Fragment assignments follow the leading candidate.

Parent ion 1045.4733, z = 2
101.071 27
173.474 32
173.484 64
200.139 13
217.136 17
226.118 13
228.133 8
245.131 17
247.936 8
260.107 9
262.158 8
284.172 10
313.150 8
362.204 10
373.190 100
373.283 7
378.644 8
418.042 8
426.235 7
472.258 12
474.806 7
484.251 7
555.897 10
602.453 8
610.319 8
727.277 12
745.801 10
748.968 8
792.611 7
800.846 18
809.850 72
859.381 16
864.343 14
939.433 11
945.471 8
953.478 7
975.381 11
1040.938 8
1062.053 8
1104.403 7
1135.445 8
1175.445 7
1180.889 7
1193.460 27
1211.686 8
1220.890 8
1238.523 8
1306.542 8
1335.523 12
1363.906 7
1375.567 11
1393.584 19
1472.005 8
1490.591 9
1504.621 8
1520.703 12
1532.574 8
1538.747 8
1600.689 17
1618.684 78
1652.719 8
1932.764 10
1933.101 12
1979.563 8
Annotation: {"284.17": "y2 +HK", "484.25": "y4 +AE", "727.28": "y5 +Y(+79.97)", "864.34": "y6 +H", "1193.46": "y9 +AEE", "1306.54": "y10 +L", "1393.58": "y11 +S", "1618.68": "y13 +PQ", "809.85": "y13 2+", "859.38": "y14 2+ +V", "245.13": "b2 +LM", "373.19": "b3 +Q", "472.26": "b4 +V", "1175.45": "y9-H2O", "1375.57": "y11-H2O", "1504.62": "y12-NH3", "1600.69": "y13-H2O", "800.85": "y13-H2O 2+", "217.14": "a2", "200.14": "int(QV-CO)", "226.12": "int(PQ)", "228.13": "int(QV)", "260.11": "int(MQ)", "313.15": "int(PQS)", "426.24": "int(PQSL)", "101.07": "Imm-Q"}
ID: LMQVPQSLAEEHY(+79.97)AEHK
Confidence: 0.99
Calculated monoisotopic mass: 2088.9340 Da
Error: -0.9 ppm
Bonds covered: 10 of 16
Source protein: Nucleoside diphosphate kinase (ndk, A0A9E6ZJF5)
Protein positions: 31-47
Organism: Alicyclobacillus acidoterrestris
Observed mass: 2088.932 Da

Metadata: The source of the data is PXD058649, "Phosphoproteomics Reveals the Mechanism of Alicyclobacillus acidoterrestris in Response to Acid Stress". The biological source of the sample is Alicyclobacillus acidoterrestris. Experimental condition: material: cells; medium: AAM medium. Cleavage enzyme: trypsin. Spectra from Q Exactive HF, fragmentation method HCD.